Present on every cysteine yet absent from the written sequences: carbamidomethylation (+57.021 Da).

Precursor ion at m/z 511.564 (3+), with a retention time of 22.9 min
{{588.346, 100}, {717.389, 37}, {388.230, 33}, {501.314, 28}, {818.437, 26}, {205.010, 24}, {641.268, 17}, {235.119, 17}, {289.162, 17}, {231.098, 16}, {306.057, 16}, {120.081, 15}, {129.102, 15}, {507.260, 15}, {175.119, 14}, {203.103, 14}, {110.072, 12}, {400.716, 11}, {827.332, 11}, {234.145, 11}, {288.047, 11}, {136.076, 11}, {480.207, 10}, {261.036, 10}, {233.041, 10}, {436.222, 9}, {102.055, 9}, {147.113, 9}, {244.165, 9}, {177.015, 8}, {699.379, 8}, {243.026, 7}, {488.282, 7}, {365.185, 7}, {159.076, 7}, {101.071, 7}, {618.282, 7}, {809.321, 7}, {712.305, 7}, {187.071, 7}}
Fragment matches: y1 147.11; y2 234.15; y3 365.19; y4 436.22; y5 507.26; b2 235.12; b6 641.27; b7 712.31; b8 827.33; y1-H2O 129.10; b8-H2O 809.32; Imm-Q 101.07; Imm-H 110.07; Imm-F 120.08
ID: HPSDFGADAQAAMSK
Assignment confidence: 0.99
Molecular formula: C64H97N19O23S
Calculated monoisotopic mass: 1531.6725 Da
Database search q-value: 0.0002

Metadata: The proteins were cleaved with trypsin. Instrument used: Q Exactive HF-X.